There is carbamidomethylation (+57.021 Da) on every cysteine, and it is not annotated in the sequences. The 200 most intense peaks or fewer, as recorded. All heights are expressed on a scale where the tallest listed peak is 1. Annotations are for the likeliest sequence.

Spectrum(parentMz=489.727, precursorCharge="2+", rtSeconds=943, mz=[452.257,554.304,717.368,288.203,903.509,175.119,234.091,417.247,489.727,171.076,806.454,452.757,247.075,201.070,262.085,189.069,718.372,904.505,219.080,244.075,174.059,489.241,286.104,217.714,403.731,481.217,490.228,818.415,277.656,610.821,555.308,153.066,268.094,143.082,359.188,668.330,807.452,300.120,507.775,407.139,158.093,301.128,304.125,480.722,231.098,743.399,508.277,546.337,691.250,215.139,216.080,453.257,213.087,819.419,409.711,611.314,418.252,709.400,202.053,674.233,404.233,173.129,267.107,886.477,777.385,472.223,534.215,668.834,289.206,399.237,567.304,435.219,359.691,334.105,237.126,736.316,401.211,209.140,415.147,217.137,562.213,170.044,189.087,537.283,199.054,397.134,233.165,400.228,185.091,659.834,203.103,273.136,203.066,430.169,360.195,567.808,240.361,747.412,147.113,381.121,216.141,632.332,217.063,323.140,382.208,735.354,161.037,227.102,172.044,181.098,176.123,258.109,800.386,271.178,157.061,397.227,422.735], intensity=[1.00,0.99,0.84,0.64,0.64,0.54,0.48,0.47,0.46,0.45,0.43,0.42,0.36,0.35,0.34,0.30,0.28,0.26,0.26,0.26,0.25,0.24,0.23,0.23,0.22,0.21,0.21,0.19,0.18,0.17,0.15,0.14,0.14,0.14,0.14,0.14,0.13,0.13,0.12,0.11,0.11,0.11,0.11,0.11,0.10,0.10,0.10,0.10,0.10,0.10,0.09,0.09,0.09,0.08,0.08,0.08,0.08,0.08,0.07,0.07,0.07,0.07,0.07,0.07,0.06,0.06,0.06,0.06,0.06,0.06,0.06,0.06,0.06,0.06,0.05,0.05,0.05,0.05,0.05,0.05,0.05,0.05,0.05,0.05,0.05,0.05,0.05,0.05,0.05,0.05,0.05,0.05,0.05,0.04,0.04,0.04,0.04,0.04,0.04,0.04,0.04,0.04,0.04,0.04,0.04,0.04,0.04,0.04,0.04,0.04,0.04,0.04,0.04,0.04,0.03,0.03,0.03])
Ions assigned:
175.119	y1
288.203	y2
417.247	y3
554.304	y4
277.656	y4^2+
717.368	y5
359.188	y5^2+
818.415	y6
409.711	y6^2+
262.085	b2
562.213	b4
691.250	b5
158.093	y1-17
271.178	y2-17
399.237	y3-18
537.283	y4-17
244.075	b2-18
407.139	b3-18
234.091	a2
534.215	a4
480.722	p-18^2+
481.217	p-17^2+
489.727	p^2+
267.107	int. HE
273.136	int. YH-28
301.128	int. YH
430.169	int. YHE
176.123	y1 isotope
289.206	y2 isotope
359.691	y5^2+ isotope
360.195	y5^2+ 2nd isotope
418.252	y3 isotope
490.228	p^2+ isotope
555.308	y4 isotope
718.372	y5 isotope
819.419	y6 isotope
Candidates, best first:
* CTYHELR, 0.99
Modifications: only the fixed ones
Chemical formula: C41H63N13O13S
Theoretical neutral mass: 977.4389 Da
Share of listed intensity explained: 44%
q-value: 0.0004
Protein: Lutropin subunit beta (LHB, P04651)
Position in protein: 77-83
Cleavage: one end was not made by the enzyme
Residues whose order the peaks leave open: none

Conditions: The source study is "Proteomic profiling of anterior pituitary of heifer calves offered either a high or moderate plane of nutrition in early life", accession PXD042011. The sample was sourced from Bos taurus. The sample: material: anterior pituitary; time: 21 weeks of age. Peptides were produced with trypsin as the protease. The spectra come from Q Exactive HF, and fragmentation was by HCD.